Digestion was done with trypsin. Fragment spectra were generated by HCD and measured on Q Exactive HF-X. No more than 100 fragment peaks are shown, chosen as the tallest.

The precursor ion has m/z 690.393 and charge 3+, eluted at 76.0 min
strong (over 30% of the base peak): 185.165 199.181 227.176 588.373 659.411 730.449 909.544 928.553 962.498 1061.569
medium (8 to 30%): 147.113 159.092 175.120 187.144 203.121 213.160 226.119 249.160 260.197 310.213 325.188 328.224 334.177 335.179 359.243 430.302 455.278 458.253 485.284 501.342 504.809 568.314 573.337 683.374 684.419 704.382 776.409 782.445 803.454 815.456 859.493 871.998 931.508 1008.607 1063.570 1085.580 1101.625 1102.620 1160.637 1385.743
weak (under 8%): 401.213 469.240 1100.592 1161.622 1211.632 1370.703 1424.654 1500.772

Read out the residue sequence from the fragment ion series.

The precursor's neutral mass is 2068.157 Da, given m/z 690.393 and charge 3+.

y fragments, read from the C-terminus, starting with one water and one proton (19.018):
y1 147.113: +128.095 = K
y2 260.197: +113.084 = L/I
y4 430.302: +170.105 = tentatively A + V, or G + L/I, order unknown
y5 501.342: +71.040 = A
y6 588.373: +87.031 = S
y7 659.411: +71.038 = A
y8 730.449: +71.038 = A
y9 859.493: +129.044 = E
y10 962.498: +103.005 = C
y11 1061.569: +99.071 = V
y12 1160.637: +99.068 = V
y14 1385.743: +225.106 = tentatively P + Q, order unknown
y15 1500.772: +115.029 = D
Last y -> MH+ (whole peptide): 568.39 = unidentified residues

Reading from the N-terminal end, the b series starts at a proton (1.007):
b2 227.176: +226.169 = maybe L/I + L/I
b3 328.224: +101.048 = T
b 909.544: +581.320 = unidentified residues
b 1008.607: +99.063 = V

b 328.224 plus y 1500.772 differs from the neutral mass plus two protons by 241.18 = tentatively K + L/I, order unknown

These singly charged ions give only part of the sequence: <gap 226.169>T<gap 241.18>D<gap 225.106>VVCEAASA<gap 170.105>LK. L stands for leucine or isoleucine, which have the same mass.

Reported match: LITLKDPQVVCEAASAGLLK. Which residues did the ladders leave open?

LI weighs 226.168, for the gap of 226.169.
LK weighs 241.179, for the gap of 241.18.
PQ weighs 225.111, for the gap of 225.106.
GL weighs 170.106, for the gap of 170.105.
The whole peptide comes to 2068.160 Da, against 2068.157 measured.

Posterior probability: 99%
Assigned peaks:
147.113  y_1
260.197  y_2
187.144  y_3++
430.302  y_4
501.342  y_5
588.373  y_6
659.411  y_7
730.449  y_8
859.493  y_9
962.498  y_10
1061.569  y_11
1160.637  y_12
1385.743  y_14
1500.772  y_15
227.176  b_2
328.224  b_3
909.544  b_8
455.278  b_8++
1008.607  b_9
504.809  b_9++
310.213  b_3-H2O
776.409  b_15-NH3++
199.181  a_2
226.119  int PQ
325.188  int PQV
469.240  int KDPQ